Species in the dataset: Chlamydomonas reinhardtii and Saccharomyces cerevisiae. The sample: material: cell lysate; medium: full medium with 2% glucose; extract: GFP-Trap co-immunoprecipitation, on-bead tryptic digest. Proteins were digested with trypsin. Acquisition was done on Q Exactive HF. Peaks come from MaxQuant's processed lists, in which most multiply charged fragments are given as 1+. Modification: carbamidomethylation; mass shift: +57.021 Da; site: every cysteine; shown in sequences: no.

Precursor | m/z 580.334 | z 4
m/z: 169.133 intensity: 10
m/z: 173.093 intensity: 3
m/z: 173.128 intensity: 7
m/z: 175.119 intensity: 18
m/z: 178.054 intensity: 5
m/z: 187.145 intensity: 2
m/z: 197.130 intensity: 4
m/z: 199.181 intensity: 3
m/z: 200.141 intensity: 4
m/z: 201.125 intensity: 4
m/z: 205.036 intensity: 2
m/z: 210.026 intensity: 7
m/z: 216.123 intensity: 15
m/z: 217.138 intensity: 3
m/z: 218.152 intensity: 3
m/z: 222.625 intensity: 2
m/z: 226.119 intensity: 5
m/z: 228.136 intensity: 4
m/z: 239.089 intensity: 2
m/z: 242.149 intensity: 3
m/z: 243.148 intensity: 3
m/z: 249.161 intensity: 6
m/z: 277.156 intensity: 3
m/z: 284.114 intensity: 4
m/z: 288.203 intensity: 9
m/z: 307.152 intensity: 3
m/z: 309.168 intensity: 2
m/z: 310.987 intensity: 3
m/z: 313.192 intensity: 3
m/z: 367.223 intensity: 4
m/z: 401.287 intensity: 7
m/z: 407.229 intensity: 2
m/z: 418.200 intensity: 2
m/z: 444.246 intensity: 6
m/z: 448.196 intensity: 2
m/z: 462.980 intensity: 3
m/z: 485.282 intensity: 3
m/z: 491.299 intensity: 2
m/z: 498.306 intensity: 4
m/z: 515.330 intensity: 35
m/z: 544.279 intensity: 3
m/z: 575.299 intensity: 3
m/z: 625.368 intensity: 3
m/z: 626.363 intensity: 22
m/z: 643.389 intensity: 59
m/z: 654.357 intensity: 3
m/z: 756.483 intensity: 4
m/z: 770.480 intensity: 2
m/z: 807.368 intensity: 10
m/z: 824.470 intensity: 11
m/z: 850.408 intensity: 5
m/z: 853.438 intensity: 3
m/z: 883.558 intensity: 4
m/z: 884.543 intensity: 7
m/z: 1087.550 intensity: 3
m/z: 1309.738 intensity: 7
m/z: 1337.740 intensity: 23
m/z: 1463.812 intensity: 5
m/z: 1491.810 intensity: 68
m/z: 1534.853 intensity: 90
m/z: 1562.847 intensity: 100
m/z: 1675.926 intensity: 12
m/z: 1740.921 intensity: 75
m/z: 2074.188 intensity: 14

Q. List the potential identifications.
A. LMSSRPPRELVAPGAIQNLIR
Reliability: confident, 99%

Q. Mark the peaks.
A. {"175.119": "y(1)", "200.141": "int(NL-CO)", "217.138": "a(2)", "226.119": "int(APG)", "228.136": "int(NL)", "242.149": "int(IQ)", "288.203": "y(2)", "401.287": "y(3)", "491.299": "y(9)++", "498.306": "y(4)-NH3", "515.330": "y(4)", "575.299": "b(5)", "626.363": "y(5)-NH3", "643.389": "y(5)", "1309.738": "a(12)", "1337.740": "b(12)", "1463.812": "a(14)", "1491.810": "b(14)", "1534.853": "a(15)", "1562.847": "b(15)", "1675.926": "b(16)", "2074.188": "y(19)"}